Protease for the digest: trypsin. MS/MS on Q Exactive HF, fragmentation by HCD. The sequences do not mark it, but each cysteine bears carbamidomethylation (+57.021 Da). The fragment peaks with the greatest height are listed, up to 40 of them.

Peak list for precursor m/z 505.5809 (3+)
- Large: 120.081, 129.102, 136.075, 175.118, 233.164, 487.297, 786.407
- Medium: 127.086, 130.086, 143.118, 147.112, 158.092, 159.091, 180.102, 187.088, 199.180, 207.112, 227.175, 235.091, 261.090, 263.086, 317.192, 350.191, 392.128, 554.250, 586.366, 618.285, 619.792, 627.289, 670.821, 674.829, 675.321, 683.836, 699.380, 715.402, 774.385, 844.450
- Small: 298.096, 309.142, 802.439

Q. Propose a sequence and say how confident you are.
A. IM[Oxidation]CHLEEVGLAAR
Confidence in the match: 90%

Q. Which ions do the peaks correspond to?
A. y5 (487.297) | y1 (175.118) | y3 (317.192) | y7 (715.402) | y6 (586.366) | y1-NH3 (158.092) | b12^2+ (670.821) | y8 (844.450)

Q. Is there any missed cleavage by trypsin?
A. None were missed.

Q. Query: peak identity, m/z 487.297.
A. Peak m/z 487.297 -> y5: the last 5 residues (GLAAR), charge 1+.

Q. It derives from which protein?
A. Protein deacetylase HDAC6 (Hdac6, Q9Z2V5), residues 509 to 521.